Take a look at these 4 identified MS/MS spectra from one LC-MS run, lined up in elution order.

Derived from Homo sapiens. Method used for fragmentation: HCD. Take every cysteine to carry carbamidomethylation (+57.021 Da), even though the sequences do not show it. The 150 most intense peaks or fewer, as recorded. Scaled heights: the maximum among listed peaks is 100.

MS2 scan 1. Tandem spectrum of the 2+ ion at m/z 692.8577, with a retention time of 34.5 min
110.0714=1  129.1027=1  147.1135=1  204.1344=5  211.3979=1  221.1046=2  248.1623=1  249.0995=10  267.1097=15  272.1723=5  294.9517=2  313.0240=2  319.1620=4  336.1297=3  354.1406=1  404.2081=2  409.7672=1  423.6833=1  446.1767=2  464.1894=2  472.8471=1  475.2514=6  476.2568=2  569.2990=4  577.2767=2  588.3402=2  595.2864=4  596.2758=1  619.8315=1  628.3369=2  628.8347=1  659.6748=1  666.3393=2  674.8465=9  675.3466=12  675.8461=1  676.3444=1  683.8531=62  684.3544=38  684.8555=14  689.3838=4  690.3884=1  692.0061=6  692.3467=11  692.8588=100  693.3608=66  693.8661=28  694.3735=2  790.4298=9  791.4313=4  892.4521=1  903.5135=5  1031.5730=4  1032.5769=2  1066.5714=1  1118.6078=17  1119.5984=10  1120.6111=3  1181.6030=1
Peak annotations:
147.1135,y1 +K
204.1344,y2 +G
319.1620,y3 +D
475.2514,y5 +GV
588.3402,y6 +L
689.3838,y7 +T
790.4298,y8 +T
903.5135,y9 +L
1031.5730,y10 +Q
1118.6078,y11 +S
628.3369,y12++ +H
267.1097,b2 +EH
354.1406,b3 +S
595.2864,b5 +QL
1066.5714,b10
129.1027,y1-H2O
619.8315,y12-NH3++
249.0995,b2-H2O
336.1297,b3-H2O
464.1894,b4-H2O
577.2767,b5-H2O
892.4521,b8-H2O
683.8531,parent-H2O++
692.8588,parent++
110.0714,imm(H)
476.2568,y5 iso1
628.8347,y12++ iso1
684.3544,parent-H2O++ iso1
684.8555,parent-H2O++ iso2
690.3884,y7 iso1
693.3608,parent++ iso1
693.8661,parent++ iso2
694.3735,parent++ iso3
791.4313,y8 iso1
1032.5769,y10 iso1
Putative peptide: EHSQLTTLGVDGK
Reliability: 0.99
Competing matches: none in contention
Precursor mass error: +1.0 ppm; Cleavages seen: 11 of 12; Protein match: Apolipoprotein M (APOM, O95445); Neutral mass: 1383.701 Da

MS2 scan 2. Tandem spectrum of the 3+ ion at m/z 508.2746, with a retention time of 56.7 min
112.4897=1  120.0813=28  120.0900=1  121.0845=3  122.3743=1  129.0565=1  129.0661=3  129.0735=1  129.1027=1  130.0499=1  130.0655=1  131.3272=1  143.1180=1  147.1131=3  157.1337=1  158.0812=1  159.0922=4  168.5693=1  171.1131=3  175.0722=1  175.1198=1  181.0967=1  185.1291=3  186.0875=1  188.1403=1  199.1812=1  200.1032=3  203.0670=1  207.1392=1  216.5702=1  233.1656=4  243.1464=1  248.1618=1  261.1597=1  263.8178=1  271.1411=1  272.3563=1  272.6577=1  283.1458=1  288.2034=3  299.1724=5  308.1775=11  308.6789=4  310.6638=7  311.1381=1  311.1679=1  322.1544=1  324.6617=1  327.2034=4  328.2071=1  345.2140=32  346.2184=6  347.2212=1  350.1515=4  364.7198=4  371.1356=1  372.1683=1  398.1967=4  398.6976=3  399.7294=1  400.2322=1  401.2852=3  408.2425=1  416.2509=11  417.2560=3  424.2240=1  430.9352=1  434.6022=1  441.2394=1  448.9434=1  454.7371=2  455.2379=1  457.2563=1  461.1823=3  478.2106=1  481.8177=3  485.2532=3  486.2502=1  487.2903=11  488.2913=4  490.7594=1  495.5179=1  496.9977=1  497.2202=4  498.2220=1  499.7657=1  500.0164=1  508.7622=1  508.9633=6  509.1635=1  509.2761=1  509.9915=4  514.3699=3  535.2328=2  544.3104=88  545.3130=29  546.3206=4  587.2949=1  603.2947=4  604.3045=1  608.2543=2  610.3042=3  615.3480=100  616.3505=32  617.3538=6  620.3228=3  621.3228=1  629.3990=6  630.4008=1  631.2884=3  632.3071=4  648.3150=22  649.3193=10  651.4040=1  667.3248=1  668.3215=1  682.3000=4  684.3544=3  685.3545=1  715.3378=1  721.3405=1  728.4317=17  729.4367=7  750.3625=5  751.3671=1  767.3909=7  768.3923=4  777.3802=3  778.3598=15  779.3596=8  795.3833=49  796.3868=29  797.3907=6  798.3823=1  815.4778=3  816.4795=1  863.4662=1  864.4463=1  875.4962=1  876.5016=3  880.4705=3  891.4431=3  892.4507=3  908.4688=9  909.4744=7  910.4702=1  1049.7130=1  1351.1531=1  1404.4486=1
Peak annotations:
147.1131,y1 +K
248.1618,y2 +T
345.2140,y3 +P
416.2509,y4 +A
487.2903,y5 +A
544.3104,y6 +G
272.6577,y6++
615.3480,y7 +A
308.1775,y7++
728.4317,y8 +I
364.7198,y8++
875.4962,y9 +F
171.1131,b2 +LG
299.1724,b3 +Q
485.2532,b4 +W
648.3150,b5 +Y
795.3833,b6 +F
908.4688,b7 +I
129.1027,y1-H2O
327.2034,y3-H2O
631.2884,b5-NH3
777.3802,b6-H2O
778.3598,b6-NH3
891.4431,b7-NH3
143.1180,a2
457.2563,a4
620.3228,a5
767.3909,a6
880.4705,a7
129.0661,int(AG)
157.1337,int(IA-CO)
185.1291,int(IA)
186.0875,int(GQ)
200.1032,int(AGA)
233.1656,int(FI-CO)
261.1597,int(FI)
271.1411,int(AGAA)
283.1458,int(YF-CO)
311.1381,int(YF)
322.1544,int(WY-CO)
350.1515,int(WY)
372.1683,int(GQW)
424.2240,int(YFI)
478.2106,int(QWY)
497.2202,int(WYF)
535.2328,int(GQWY)
610.3042,int(WYFI)
120.0813,imm(F)
159.0922,imm(W)
121.0845,imm(F) iso1
308.6789,y7++ iso1
328.2071,y3-H2O iso1
346.2184,y3 iso1
347.2212,y3 iso2
417.2560,y4 iso1
488.2913,y5 iso1
498.2220,int(WYF) iso1
545.3130,y6 iso1
546.3206,y6 iso2
616.3505,y7 iso1
617.3538,y7 iso2
621.3228,a5 iso1
649.3193,b5 iso1
729.4367,y8 iso1
768.3923,a6 iso1
779.3596,b6-NH3 iso1
796.3868,b6 iso1
797.3907,b6 iso2
892.4507,b7-NH3 iso1
909.4744,b7 iso1
910.4702,b7 iso2
Putative peptide: LGQWYFIAGAAPTK
Reliability: 0.99
Competing matches: none in contention
Precursor mass error: +2.6 ppm; Cleavages seen: 12 of 13; Protein match: Apolipoprotein M (APOM, O95445); Neutral mass: 1521.802 Da

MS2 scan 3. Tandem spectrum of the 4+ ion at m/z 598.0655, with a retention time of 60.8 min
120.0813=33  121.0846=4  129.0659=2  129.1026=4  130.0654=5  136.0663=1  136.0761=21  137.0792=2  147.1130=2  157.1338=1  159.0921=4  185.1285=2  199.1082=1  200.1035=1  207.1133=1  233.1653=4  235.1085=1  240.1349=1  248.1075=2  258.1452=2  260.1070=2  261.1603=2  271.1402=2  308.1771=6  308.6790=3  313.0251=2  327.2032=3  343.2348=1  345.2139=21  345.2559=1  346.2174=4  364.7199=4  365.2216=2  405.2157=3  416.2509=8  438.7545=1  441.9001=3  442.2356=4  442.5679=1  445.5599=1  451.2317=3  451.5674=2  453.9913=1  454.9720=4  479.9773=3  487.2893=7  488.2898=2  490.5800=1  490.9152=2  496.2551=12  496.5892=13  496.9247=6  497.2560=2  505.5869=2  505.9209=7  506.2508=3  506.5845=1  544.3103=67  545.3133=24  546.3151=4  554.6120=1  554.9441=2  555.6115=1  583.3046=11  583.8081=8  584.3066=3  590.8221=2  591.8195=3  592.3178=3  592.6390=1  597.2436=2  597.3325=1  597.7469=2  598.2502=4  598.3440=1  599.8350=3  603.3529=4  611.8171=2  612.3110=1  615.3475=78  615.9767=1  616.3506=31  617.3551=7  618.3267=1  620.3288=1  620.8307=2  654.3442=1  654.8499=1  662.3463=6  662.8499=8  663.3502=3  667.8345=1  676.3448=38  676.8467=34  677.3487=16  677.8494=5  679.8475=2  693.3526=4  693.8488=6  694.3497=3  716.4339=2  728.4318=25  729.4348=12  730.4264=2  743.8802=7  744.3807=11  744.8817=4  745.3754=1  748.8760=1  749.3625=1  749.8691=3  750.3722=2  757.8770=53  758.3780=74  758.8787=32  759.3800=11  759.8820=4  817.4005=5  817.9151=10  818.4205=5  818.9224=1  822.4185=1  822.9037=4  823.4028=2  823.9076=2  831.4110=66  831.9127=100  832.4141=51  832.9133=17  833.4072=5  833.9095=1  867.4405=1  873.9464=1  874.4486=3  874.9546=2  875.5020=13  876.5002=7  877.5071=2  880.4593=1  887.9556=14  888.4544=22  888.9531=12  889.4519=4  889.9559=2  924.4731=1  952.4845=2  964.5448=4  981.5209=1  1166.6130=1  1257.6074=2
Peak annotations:
147.1130,y1 +K
345.2139,y3 +PT
416.2509,y4 +A
487.2893,y5 +A
544.3103,y6 +G
615.3475,y7 +A
308.1771,y7++
728.4318,y8 +I
364.7199,y8++
875.5020,y9 +F
662.3463,y18+++
258.1452,b2 +KE
405.2157,b3 +F
867.4405,b7
583.3046,b10++ +LGQ
676.3448,b11++ +W
451.2317,b11+++
757.8770,b12++ +Y
505.5869,b12+++
831.4110,b13++ +F
554.6120,b13+++
887.9556,b14++ +I
129.1026,y1-H2O
327.2032,y3-H2O
240.1349,b2-H2O
667.8345,b11-NH3++
748.8760,b12-H2O++
749.3625,b12-NH3++
822.9037,b13-NH3++
129.0659,int(AG)
157.1338,int(IA-CO)
185.1285,int(IA)
199.1082,int(PT)
200.1035,int(AGA)
233.1653,int(FI-CO)
261.1603,int(FI)
271.1402,int(AGAA)
120.0813,imm(F)
136.0761,imm(Y)
159.0921,imm(W)
121.0846,imm(F) iso1
137.0792,imm(Y) iso1
308.6790,y7++ iso1
346.2174,y3 iso1
365.2216,y8++ iso1
451.5674,b11+++ iso1
488.2898,y5 iso1
545.3133,y6 iso1
546.3151,y6 iso2
554.9441,b13+++ iso1
583.8081,b10++ iso1
584.3066,b10++ iso2
616.3506,y7 iso1
617.3551,y7 iso2
676.8467,b11++ iso1
677.3487,b11++ iso2
677.8494,b11++ iso3
729.4348,y8 iso1
758.3780,b12++ iso1
758.8787,b12++ iso2
759.3800,b12++ iso3
823.4028,b13-NH3++ iso1
823.9076,b13-NH3++ iso2
831.9127,b13++ iso1
832.4141,b13++ iso2
832.9133,b13++ iso3
876.5002,y9 iso1
877.5071,y9 iso2
888.4544,b14++ iso1
888.9531,b14++ iso2
889.4519,b14++ iso3
Putative peptide: KEFPEVHLGQWYFIAGAAPTK
Reliability: 0.99
Competing matches: none in contention
Precursor mass error: +2.6 ppm; Cleavages seen: 13 of 20; Protein match: Apolipoprotein M (APOM, O95445); Neutral mass: 2388.233 Da

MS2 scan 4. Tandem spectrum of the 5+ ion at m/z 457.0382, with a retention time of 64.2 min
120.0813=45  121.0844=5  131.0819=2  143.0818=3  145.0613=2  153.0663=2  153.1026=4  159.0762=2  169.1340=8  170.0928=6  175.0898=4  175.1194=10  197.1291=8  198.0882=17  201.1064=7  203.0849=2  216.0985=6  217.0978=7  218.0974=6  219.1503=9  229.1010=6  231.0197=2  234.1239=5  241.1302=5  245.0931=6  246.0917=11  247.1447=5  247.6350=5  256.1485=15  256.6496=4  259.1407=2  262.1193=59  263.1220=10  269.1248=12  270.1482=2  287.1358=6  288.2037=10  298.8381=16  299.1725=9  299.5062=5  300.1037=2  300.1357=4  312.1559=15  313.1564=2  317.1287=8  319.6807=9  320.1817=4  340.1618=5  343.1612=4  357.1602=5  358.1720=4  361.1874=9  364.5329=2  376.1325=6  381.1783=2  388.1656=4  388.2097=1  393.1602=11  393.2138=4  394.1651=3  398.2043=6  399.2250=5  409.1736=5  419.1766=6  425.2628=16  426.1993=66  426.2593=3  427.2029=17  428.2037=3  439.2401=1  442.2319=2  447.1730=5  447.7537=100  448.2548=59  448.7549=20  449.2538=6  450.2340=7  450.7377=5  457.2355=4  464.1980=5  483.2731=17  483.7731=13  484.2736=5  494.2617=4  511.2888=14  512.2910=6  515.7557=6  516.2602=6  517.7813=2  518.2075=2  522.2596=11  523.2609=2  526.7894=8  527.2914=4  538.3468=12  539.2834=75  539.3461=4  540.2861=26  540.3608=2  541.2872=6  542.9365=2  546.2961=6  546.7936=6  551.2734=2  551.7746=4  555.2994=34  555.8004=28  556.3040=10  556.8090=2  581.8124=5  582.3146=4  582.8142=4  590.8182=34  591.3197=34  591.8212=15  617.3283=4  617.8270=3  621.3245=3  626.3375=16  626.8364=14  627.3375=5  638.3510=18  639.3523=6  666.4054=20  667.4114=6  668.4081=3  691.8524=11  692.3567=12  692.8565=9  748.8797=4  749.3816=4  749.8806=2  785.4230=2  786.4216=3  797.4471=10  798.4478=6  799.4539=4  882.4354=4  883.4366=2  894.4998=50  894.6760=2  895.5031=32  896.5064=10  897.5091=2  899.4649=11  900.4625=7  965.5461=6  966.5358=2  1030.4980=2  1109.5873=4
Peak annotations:
175.1194,y1 +R
288.2037,y2 +L
425.2628,y3 +H
538.3468,y4 +L
666.4054,y5 +Q
797.4471,y6 +M
399.2250,y6++
894.4998,y7 +P
447.7537,y7++
298.8381,y7+++
965.5461,y8 +A
483.2731,y8++
526.7894,y9++ +S
1109.5873,y10 +G
555.2994,y10++
590.8182,y11++ +A
626.3375,y12++ +A
691.8524,y13++ +M
748.8797,y14++ +N
197.1291,b2 +PV
312.1559,b3 +D
426.1993,b4 +N
539.2834,b5 +I
638.3510,b6 +V
785.4230,b7 +F
899.4649,b8 +N
1030.4980,b9 +M
439.2401,y7-NH3++
517.7813,y9-H2O++
546.2961,y10-H2O++
581.8124,y11-H2O++
617.3283,y12-H2O++
409.1736,b4-NH3
522.2596,b5-NH3
621.3245,b6-NH3
882.4354,b8-NH3
169.1340,a2
398.2043,a4
511.2888,a5
131.0819,int(SA-CO)
143.0818,int(AA)
145.0613,int(GS)
159.0762,int(SA)
175.0898,int(MA-CO)
198.0882,int(AGS-H2O)
201.1064,int(PM-CO)
203.0849,int(MA)
216.0985,int(AGS)
218.0974,int(NM-CO)
219.1503,int(VF-CO)
229.1010,int(PM)
234.1239,int(FN-CO)
246.0917,int(NM)
247.1447,int(VF)
262.1193,int(FN)
287.1358,int(AAGS)
300.1357,int(APM)
317.1287,int(NMA)
343.1612,int(DNI)
357.1602,int(PMQ)
361.1874,int(VFN)
388.1656,int(NMAA)
393.1602,int(FNM)
442.2319,int(VDNI)
464.1980,int(FNMA)
120.0813,imm(F)
121.0844,imm(F) iso1
263.1220,int(FN) iso1
299.1725,y7+++ iso1
299.5062,y7+++ iso2
313.1564,b3 iso1
394.1651,int(FNM) iso1
427.2029,b4 iso1
428.2037,b4 iso2
448.2548,y7++ iso1
448.7549,y7++ iso2
449.2538,y7++ iso3
483.7731,y8++ iso1
484.2736,y8++ iso2
512.2910,a5 iso1
523.2609,b5-NH3 iso1
527.2914,y9++ iso1
539.3461,y4 iso1
540.2861,b5 iso1
541.2872,b5 iso2
546.7936,y10-H2O++ iso1
555.8004,y10++ iso1
556.3040,y10++ iso2
556.8090,y10++ iso3
582.3146,y11-H2O++ iso1
582.8142,y11-H2O++ iso2
591.3197,y11++ iso1
591.8212,y11++ iso2
617.8270,y12-H2O++ iso1
626.8364,y12++ iso1
627.3375,y12++ iso2
639.3523,b6 iso1
667.4114,y5 iso1
692.3567,y13++ iso1
692.8565,y13++ iso2
749.3816,y14++ iso1
749.8806,y14++ iso2
798.4478,y6 iso1
799.4539,y6 iso2
883.4366,b8-NH3 iso1
895.5031,y7 iso1
896.5064,y7 iso2
897.5091,y7 iso3
900.4625,b8 iso1
Putative peptide: PVDNIVFNMAAGSAPMQLHLR
Reliability: 0.99
Competing matches: none in contention
Precursor mass error: +1.7 ppm; Cleavages seen: 19 of 20; Protein match: Apolipoprotein M (APOM, O95445); Neutral mass: 2280.155 Da